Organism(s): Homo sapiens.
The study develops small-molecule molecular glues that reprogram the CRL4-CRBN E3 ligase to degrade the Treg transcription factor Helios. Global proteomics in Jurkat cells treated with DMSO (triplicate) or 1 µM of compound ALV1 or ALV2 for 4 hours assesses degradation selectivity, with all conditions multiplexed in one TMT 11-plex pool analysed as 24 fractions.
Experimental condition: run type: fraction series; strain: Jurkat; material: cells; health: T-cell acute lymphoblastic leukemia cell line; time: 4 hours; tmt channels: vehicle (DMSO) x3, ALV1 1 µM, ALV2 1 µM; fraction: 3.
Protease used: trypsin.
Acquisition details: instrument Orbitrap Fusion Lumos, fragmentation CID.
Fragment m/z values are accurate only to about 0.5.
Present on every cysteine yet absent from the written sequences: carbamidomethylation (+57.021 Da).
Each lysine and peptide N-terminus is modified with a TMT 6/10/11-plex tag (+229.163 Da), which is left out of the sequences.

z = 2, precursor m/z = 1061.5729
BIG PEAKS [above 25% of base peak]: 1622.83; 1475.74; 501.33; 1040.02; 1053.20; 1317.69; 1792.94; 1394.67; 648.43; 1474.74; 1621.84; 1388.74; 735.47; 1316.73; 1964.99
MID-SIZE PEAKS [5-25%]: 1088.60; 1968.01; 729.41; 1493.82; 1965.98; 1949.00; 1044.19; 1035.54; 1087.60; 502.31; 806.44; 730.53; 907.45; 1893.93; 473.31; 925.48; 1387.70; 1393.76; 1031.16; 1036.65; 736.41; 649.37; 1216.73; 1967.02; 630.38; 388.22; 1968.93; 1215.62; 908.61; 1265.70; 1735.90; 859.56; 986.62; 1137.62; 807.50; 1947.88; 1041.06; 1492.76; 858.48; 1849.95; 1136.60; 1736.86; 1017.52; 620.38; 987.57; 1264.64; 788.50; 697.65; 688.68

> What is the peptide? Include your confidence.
{"TGLFSATQTQEVENLVR": 0.99}

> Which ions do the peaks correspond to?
{"729.41": "y6", "858.48": "y7 +E", "986.62": "y8 +Q", "1087.60": "y9 +T", "1215.62": "y10 +Q", "1316.73": "y11 +T", "1387.70": "y12 +A", "1474.74": "y13 +S", "388.22": "b2 +TG", "648.43": "b4 +LF", "735.47": "b5 +S", "806.44": "b6 +A", "907.45": "b7 +T", "1035.54": "b8 +Q", "1136.60": "b9 +T", "1264.64": "b10 +Q", "1393.76": "b11 +E", "1492.76": "b12 +V", "1735.90": "b14 +EN", "788.50": "b6-H2O", "1017.52": "b8-H2O", "1475.74": "b12-NH3", "473.31": "a3", "620.38": "a4", "501.33": "y4 or b3", "630.38": "y5 or b4-H2O", "1621.84": "y14 or b13", "649.37": "b4 M+1", "736.41": "b5 M+1", "807.50": "b6 M+1", "908.61": "b7 M+1", "987.57": "y8 M+1", "1036.65": "b8 M+1", "1736.86": "b14 M+1"}